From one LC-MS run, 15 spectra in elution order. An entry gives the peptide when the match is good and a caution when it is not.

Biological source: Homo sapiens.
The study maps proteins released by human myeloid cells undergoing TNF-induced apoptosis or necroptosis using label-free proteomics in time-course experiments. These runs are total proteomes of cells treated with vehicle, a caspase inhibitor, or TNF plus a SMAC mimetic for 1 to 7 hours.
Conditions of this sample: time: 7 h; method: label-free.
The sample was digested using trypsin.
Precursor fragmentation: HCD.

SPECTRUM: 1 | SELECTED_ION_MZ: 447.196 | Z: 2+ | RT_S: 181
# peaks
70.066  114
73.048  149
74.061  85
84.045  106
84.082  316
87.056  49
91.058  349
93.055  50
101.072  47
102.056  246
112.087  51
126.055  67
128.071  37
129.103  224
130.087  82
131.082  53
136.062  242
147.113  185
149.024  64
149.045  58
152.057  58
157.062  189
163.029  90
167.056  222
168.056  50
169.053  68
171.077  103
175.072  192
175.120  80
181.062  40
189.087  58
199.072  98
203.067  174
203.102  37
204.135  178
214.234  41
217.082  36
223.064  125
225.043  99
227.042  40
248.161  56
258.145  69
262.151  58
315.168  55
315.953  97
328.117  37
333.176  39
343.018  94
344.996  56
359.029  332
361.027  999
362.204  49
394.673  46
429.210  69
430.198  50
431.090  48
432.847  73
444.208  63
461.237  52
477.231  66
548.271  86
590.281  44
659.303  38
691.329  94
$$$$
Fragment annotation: y1 = 147.11, y2 = 204.14, y3 = 333.18, y4 = 461.24, y5 = 590.28, y6 = 691.33, b2 = 203.07, y1-18 = 129.10, y1-17 = 130.09, y3-18 = 315.17, y4-17 = 444.21, y7-18^2+ = 394.67, a2 = 175.07, imm. T = 74.06, imm. E-18 = 84.05, imm. K-17 = 84.08, imm. Q = 101.07, imm. E = 102.06
Rank 1: SDTEQEGK, probability 99%
Elemental formula: C34H56N10O18 | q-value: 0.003 | Protein: THO complex subunit 5 (THOC5, Q13769) | Species: Homo sapiens | Precursor neutral mass: 892.377 Da

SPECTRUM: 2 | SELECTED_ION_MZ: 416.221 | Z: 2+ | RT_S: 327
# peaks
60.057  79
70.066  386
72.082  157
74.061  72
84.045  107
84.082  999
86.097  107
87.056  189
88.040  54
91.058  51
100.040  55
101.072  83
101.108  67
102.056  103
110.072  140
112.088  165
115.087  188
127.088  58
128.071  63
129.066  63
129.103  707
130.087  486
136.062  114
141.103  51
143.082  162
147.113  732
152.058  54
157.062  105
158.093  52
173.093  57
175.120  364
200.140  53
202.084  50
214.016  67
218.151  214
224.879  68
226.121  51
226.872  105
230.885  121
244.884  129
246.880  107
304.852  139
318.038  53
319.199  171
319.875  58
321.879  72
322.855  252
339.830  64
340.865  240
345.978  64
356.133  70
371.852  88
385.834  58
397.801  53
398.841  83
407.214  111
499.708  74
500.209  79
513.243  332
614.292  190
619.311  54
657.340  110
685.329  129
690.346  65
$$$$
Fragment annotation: y1 = 147.11, y2 = 218.15, y3 = 319.20, b5 = 513.24, b6 = 614.29, b7 = 685.33, y1-18 = 129.10, y1-17 = 130.09, y2-18 = 200.14, p-18^2+ = 407.21, imm. P = 70.07, imm. T = 74.06, imm. K-17 = 84.08, imm. D = 88.04, imm. K = 101.11, imm. R-17 = 112.09
Rank 1: RSPGDTAK, probability 90%
Elemental formula: C33H58N12O13 | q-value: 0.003 | Protein: Peroxisomal biogenesis factor 19 (PEX19, P40855) | Species: Homo sapiens | Precursor neutral mass: 830.427 Da

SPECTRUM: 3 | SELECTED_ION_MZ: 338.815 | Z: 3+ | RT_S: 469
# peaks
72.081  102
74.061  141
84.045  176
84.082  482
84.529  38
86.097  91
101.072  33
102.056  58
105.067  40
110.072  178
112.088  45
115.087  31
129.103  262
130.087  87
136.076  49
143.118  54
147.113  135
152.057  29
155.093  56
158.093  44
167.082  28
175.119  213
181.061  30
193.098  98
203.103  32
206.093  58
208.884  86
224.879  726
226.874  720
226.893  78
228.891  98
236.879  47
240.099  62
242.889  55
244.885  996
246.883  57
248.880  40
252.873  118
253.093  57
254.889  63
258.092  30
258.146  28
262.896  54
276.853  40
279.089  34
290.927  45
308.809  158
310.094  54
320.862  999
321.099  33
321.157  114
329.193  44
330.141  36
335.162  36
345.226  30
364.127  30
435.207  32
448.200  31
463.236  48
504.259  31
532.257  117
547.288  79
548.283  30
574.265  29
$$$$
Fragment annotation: y1 = 147.11, y1^2+ = 74.06, y3 = 435.21, y4 = 532.26, y5^2+ = 335.16, y1-18 = 129.10, y1-17 = 130.09, y2-17 = 258.15, a2 = 203.10, imm. E-18 = 84.05, imm. K-17 = 84.08, imm. Q = 101.07, imm. E = 102.06, imm. H = 110.07
Rank 1: TEDHPC[Carbamidomethyl]QK, probability 90%
Elemental formula: C40H63N13O16S | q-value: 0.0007 | Protein: DNA-directed RNA polymerase II subunit RPB9 (POLR2I, P36954) | Species: Homo sapiens | Precursor neutral mass: 1013.423 Da

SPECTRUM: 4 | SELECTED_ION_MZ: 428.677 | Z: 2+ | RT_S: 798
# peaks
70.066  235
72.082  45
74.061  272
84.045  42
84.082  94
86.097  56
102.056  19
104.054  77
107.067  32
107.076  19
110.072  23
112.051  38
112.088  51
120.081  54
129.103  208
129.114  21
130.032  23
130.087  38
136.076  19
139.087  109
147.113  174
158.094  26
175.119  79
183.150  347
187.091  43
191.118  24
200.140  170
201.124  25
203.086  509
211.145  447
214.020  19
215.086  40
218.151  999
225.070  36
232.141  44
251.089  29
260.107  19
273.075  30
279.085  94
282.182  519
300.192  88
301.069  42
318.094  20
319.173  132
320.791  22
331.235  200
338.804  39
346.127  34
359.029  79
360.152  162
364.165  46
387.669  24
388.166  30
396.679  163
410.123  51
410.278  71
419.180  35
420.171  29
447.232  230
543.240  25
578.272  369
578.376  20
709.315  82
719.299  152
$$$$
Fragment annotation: y1 = 175.12, y2 = 232.14, y3 = 319.17, y4 = 447.23, y5 = 578.27, y6 = 709.32, b2 = 279.09, b3 = 410.12, y1-17 = 158.09, b2-64 = 215.09, b3-64 = 346.13, a2 = 251.09, p-64^2+ = 396.68, imm. Q-17 = 84.05, imm. M = 104.05, imm. R-17 = 112.09, imm. R = 129.11
Rank 1: M[Oxidation]MMQSGR, probability 98%
Elemental formula: C31H57N11O11S3 | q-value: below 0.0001 | Precursor neutral mass: 855.339 Da

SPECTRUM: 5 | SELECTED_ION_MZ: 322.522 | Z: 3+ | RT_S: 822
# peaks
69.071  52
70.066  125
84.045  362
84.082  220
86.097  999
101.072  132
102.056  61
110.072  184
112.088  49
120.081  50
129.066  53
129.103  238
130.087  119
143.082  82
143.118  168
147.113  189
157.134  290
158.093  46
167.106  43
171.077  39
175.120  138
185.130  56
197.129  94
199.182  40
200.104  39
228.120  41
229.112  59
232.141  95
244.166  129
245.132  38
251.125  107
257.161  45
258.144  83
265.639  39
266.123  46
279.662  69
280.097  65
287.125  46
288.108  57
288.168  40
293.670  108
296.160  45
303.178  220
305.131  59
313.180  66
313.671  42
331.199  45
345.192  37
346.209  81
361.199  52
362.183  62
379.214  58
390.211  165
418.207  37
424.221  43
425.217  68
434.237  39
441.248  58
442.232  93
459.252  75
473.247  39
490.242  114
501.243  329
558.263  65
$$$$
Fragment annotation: y1 = 147.11, y3 = 346.21, b3 = 379.21, y1-18 = 129.10, y1-17 = 130.09, y2-18 = 257.16, y2-17 = 258.14, b3-18 = 361.20, b3-17 = 362.18, b4-17 = 490.24, b4-18^2+ = 245.13, a1 = 101.07, int(QIAQ) = 441.25, imm. Q-17 = 84.05, imm. K-17 = 84.08, imm. L/I = 86.10, imm. H = 110.07
Rank 1: QIHQIAQK, probability 90%
Elemental formula: C42H72N14O12 | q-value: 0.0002 | Protein: NF-kappa-B-repressing factor (NKRF, O15226) | Species: Homo sapiens | Precursor neutral mass: 964.544 Da

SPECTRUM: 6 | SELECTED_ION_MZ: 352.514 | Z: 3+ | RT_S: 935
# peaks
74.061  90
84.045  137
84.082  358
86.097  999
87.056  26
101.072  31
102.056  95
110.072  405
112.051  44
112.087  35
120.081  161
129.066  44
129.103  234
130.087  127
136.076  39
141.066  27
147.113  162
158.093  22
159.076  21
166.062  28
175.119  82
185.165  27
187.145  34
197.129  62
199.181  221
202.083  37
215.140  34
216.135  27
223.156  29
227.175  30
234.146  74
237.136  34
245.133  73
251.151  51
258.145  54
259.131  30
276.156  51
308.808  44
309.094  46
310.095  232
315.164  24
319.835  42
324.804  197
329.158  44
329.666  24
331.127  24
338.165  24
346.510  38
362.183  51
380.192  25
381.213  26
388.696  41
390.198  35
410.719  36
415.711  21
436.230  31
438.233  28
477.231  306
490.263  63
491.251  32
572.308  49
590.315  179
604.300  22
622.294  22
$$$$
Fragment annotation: y1 = 147.11, y1^2+ = 74.06, y2 = 234.15, y3 = 381.21, y4 = 438.23, b2 = 251.15, b3 = 380.19, b4^2+ = 259.13, b6^2+ = 338.17, y1-18 = 129.10, y1-17 = 130.09, y2-18 = 216.14, y6-18^2+ = 329.67, b3-18 = 362.18, b6-18^2+ = 329.16, a2 = 223.16, p-18^3+ = 346.51, int(TG-18) = 141.07, int(TG) = 159.08, imm. E-18 = 84.05, imm. K-17 = 84.08, imm. L/I = 86.10, imm. E = 102.06, imm. H = 110.07, imm. F = 120.08
Rank 1: HLEHTGFSK, probability 99%
Elemental formula: C47H70N14O14 | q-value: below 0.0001 | Protein: Iron-responsive element-binding protein 2 (IREB2, P48200) | Species: Homo sapiens | Precursor neutral mass: 1054.520 Da

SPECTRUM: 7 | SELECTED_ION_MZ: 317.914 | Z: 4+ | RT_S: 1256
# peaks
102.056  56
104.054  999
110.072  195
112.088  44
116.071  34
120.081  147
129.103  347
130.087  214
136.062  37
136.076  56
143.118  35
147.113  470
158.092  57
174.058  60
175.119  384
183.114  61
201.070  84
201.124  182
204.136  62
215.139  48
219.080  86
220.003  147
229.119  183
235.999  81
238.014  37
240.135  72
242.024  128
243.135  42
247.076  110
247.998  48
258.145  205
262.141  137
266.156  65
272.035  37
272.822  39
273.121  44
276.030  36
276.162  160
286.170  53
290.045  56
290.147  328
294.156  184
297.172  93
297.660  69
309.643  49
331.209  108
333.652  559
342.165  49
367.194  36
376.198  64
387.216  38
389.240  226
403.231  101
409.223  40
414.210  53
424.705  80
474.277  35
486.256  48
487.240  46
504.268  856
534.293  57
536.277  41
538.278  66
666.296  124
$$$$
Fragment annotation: y1 = 175.12, y2 = 290.15, y3 = 403.23, b3 = 414.21, b5 = 666.30, b5^2+ = 333.65, y1-17 = 158.09, y2-17 = 273.12, b7-18^2+ = 424.71, imm. E = 102.06, imm. H = 110.07, imm. R-17 = 112.09
Rank 1: RQEHDISLDR, probability 99%
Elemental formula: C51H85N19O19 | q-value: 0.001 | Protein: Symplekin (SYMPK, Q92797) | Species: Homo sapiens | Precursor neutral mass: 1267.627 Da

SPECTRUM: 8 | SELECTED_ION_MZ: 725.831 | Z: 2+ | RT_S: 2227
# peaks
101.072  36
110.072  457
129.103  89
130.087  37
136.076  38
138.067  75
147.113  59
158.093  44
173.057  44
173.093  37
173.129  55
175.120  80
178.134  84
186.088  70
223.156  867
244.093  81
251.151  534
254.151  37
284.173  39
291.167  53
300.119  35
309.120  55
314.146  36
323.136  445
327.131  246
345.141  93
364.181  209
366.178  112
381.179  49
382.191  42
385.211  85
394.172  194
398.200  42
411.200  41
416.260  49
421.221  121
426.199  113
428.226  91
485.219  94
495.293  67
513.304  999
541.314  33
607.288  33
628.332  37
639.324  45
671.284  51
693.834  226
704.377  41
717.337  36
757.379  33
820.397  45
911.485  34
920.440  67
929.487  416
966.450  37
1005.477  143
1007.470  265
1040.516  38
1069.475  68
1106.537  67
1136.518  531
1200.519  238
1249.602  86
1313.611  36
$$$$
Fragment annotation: y1 = 175.12, y3 = 485.22, y5 = 671.28, y9 = 1069.48, y10 = 1200.52, y11 = 1313.61, b2 = 251.15, b3 = 382.19, b9 = 966.45, y1-17 = 158.09, y3-64 = 421.22, y5-64 = 607.29, y7-64 = 820.40, y9-64 = 1005.48, y10-64 = 1136.52, y11-64 = 1249.60, b3-18 = 364.18, a2 = 223.16, p-64^2+ = 693.83, imm. Q = 101.07, imm. H = 110.07, imm. Y = 136.08
Rank 1: HIMGQNVADYM[Oxidation]R, probability 99%
Elemental formula: C60H95N19O19S2 | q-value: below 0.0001 | Protein: Large ribosomal subunit protein uL18 (RPL5, P46777) | Species: Homo sapiens | Precursor neutral mass: 1449.647 Da

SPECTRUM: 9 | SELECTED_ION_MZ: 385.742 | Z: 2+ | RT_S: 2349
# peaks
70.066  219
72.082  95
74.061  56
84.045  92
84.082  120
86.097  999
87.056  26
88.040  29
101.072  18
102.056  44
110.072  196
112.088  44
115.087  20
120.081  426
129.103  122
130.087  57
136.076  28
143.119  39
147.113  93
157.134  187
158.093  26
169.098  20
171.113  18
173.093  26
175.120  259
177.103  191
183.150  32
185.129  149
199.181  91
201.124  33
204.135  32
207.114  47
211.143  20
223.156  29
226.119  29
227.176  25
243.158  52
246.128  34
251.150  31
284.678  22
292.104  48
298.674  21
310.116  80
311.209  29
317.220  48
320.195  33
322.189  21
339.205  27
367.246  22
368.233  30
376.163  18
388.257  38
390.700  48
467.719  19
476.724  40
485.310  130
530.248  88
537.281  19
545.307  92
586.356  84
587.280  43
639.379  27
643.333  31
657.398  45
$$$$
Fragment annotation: y1 = 147.11, y3 = 317.22, y4 = 388.26, y5 = 485.31, y5^2+ = 243.16, y6 = 586.36, y7 = 657.40, b2 = 185.13, y1-18 = 129.10, y1-17 = 130.09, y6-18^2+ = 284.68, y7-18 = 639.38, y7-18^2+ = 320.20, a2 = 157.13, int(GL-28) = 143.12, int(PA) = 169.10, int(GL) = 171.11, int(AT) = 173.09, int(PAG) = 226.12, int(PAGL) = 339.21, imm. P = 70.07, imm. T = 74.06, imm. K-17 = 84.08, imm. L/I = 86.10
Rank 1: LATPAGLK, probability 99%
Elemental formula: C35H63N9O10 | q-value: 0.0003 | Protein: DNA polymerase delta subunit 3 (POLD3, Q15054) | Species: Homo sapiens | Precursor neutral mass: 769.469 Da

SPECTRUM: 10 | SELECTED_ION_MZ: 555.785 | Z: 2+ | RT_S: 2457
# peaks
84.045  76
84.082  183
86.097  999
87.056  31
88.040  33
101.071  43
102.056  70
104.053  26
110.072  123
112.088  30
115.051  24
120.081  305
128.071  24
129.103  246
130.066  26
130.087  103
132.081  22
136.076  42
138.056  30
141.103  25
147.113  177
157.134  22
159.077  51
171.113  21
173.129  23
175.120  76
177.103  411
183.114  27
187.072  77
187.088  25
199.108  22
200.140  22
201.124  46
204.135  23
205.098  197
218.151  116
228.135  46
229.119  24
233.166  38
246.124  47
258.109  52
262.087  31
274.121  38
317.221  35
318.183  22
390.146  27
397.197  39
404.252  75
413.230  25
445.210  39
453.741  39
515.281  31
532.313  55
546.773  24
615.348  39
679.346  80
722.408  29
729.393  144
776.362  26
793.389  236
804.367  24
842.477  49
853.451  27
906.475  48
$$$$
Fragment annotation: y1 = 147.11, y2 = 218.15, y3 = 317.22, y4 = 404.25, y5 = 532.31, y6 = 679.35, y7 = 793.39, y7^2+ = 397.20, y8 = 906.48, y8^2+ = 453.74, b2 = 205.10, b3 = 318.18, y1-18 = 129.10, y1-17 = 130.09, y2-18 = 200.14, y2-17 = 201.12, y5-17 = 515.28, y6-64 = 615.35, y7-64 = 729.39, y7-17 = 776.36, y8-64 = 842.48, b2-18 = 187.09, a2 = 177.10, int(VA) = 171.11, int(IN) = 228.14, int(NM[Oxidation]) = 262.09, int(NM[Oxidation]Q) = 390.15, imm. Q-17 = 84.05, imm. K-17 = 84.08, imm. L/I = 86.10, imm. N = 87.06, imm. Q = 101.07, imm. M = 104.05, imm. F = 120.08
Rank 1: GFINM[Oxidation]QSVAK, probability 99%
Elemental formula: C48H79N13O15S | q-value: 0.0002 | Protein: Death-inducer obliterator 1 (DIDO1, Q9BTC0) | Species: Homo sapiens | Precursor neutral mass: 1109.555 Da

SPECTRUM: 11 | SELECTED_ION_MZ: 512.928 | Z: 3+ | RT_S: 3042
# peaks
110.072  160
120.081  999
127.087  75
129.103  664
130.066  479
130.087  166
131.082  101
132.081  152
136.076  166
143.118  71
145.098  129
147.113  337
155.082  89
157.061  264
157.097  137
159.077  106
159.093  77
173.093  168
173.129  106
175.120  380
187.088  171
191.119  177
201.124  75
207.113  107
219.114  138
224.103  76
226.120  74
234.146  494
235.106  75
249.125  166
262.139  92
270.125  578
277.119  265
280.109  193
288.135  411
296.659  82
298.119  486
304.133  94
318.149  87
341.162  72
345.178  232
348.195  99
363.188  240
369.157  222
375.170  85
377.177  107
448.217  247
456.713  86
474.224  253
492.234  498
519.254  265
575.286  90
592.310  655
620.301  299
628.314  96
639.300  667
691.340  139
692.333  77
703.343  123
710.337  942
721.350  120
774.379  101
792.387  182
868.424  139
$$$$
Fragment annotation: y1 = 175.12, y3 = 377.18, y4 = 448.22, y5 = 519.25, y6 = 620.30, y7 = 691.34, y8 = 792.39, b2 = 157.10, b3 = 304.13, b4 = 375.17, b6 = 575.29, y8-18 = 774.38, b7-18 = 628.31, a2 = 129.10
Rank 1: GVM[Oxidation]AVTAVTATAASDR, probability 99%
Elemental formula: C62H109N19O24S | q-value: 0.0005 | Protein: Hepatoma-derived growth factor-related protein 2 (HDGFL2, Q7Z4V5) | Species: Homo sapiens | Precursor neutral mass: 1535.762 Da

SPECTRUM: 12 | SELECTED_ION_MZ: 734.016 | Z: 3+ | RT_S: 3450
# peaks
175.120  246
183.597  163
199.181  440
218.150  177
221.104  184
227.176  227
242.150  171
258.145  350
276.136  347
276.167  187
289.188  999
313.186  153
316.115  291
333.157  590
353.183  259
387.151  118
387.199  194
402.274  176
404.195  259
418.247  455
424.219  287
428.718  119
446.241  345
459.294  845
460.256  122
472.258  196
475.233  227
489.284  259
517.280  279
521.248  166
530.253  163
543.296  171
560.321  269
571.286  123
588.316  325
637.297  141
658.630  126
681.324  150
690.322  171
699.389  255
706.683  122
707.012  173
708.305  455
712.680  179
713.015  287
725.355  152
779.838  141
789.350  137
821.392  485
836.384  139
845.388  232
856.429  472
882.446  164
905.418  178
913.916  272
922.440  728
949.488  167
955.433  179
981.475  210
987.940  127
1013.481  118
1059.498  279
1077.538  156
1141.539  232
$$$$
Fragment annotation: y6 = 708.31, y7 = 821.39, y8 = 922.44, y9 = 1059.50, y9^2+ = 530.25, y14^2+ = 845.39, y15^2+ = 913.92, y16^3+ = 658.63, b2 = 227.18, b7 = 882.45, b8 = 1013.48, b9 = 1141.54, b11^2+ = 690.32, y2-18 = 258.15, y8-17 = 905.42, y9-18^2+ = 521.25, y13-18^2+ = 779.84, y14-18^2+ = 836.38, b8-64 = 949.49, b9-64 = 1077.54, b11-18^2+ = 681.32, a2 = 199.18, p-64^3+ = 712.68, p-64^3+ isotope = 713.02
Rank 1: LLM[Oxidation]HLEEMQHTISTDEEK, probability 99%
Elemental formula: C92H150N24O34S2 | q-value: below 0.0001 | Protein: Rho guanine nucleotide exchange factor 1 (ARHGEF1, Q92888) | Species: Homo sapiens | Precursor neutral mass: 2199.026 Da

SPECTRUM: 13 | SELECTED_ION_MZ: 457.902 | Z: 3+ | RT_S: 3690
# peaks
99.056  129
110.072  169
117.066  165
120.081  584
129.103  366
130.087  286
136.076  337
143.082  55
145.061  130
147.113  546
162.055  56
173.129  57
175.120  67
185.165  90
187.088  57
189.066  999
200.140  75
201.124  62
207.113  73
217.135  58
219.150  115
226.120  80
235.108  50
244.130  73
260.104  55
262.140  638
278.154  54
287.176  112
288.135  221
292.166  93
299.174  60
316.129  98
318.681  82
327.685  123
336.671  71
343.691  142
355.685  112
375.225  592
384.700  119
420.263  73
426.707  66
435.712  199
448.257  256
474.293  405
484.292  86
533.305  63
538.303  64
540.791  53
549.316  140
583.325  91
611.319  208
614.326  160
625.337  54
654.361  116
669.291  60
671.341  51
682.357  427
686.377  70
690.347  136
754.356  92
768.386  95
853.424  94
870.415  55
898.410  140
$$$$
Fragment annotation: y1 = 175.12, y6 = 686.38, y6^2+ = 343.69, y12^2+ = 614.33, b2 = 145.06, b8-17 = 669.29, a2 = 117.07
Rank 1: GSPNTASAEATLPR, probability 30%
Precursor neutral mass: 1370.684 Da

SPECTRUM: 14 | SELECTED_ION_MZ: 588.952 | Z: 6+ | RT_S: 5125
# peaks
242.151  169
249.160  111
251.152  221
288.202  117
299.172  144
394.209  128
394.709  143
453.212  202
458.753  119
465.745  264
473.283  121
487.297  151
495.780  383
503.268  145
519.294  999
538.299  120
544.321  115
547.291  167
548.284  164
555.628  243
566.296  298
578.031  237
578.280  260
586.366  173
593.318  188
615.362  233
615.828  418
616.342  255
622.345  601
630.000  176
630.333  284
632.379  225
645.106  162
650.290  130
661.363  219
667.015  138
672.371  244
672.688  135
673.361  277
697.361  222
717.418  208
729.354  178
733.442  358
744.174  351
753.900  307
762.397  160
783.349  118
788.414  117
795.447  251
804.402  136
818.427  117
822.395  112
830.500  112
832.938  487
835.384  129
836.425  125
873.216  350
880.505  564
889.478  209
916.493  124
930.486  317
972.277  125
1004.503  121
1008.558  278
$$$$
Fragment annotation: y5 = 622.35, y10^2+ = 615.83, y11^2+ = 672.37, y12^2+ = 753.90, y14^2+ = 832.94, y14^3+ = 555.63, y15^2+ = 889.48, y15^3+ = 593.32, b2 = 251.15, b4 = 453.21, b5 = 566.30, b6 = 729.35, y9-18^2+ = 538.30, b5-18 = 548.28
Rank 1: LHDSLYNEDC[Carbamidomethyl]TFQQLGTYIHSIRDPVHNR, probability 90%
Elemental formula: C153H230N46O49S | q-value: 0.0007 | Protein: Anaphase-promoting complex subunit 1 (ANAPC1, Q9H1A4) | Species: Homo sapiens | Precursor neutral mass: 3527.668 Da
Likely co-fragmented peptide: AVQFFVQALR [z=2] - y2 = 288.20, b3 = 299.17, y4 = 487.30, y5 = 586.37, y6 = 733.44, y7 = 880.51

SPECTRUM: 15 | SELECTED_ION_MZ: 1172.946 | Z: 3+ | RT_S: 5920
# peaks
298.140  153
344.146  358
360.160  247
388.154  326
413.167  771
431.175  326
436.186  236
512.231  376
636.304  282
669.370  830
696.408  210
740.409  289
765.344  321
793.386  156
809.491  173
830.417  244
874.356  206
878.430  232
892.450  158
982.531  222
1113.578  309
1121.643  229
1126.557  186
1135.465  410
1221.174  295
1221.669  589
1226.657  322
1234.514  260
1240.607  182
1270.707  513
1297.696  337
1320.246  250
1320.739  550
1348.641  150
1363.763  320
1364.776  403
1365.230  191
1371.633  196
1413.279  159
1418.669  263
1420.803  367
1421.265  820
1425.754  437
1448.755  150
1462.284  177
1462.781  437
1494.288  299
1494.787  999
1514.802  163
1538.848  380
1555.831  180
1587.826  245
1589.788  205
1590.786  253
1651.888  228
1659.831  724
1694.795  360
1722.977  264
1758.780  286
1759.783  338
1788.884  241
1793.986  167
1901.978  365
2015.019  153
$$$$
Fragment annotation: y3 = 436.19, y5 = 636.30, y6 = 765.34, y7 = 878.43, y14 = 1659.83, y14^2+ = 830.42, y15 = 1788.88, y16 = 1901.98, y17 = 2015.02, y21^2+ = 1221.17, y22^2+ = 1270.71, y23^2+ = 1320.25, y24^2+ = 1363.76, y26^2+ = 1494.29, y29^2+ = 1651.89, b3 = 344.15, b4 = 431.18, y26-64^2+ = 1462.28, b4-18 = 413.17, b5-18 = 512.23, b17-64 = 1793.99, y21^2+ isotope = 1221.67, y23^2+ isotope = 1320.74, y26-64^2+ isotope = 1462.78, y26^2+ isotope = 1494.79
Rank 1: DVESVM[Oxidation]NSVVSLLLILEPDKQEALIESLC[Carbamidomethyl]EK, probability 99%
Elemental formula: C152H258N36O54S2 | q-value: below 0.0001 | Protein: Eukaryotic translation initiation factor 3 subunit M (EIF3M, Q7L2H7) | Species: Homo sapiens | Precursor neutral mass: 3515.816 Da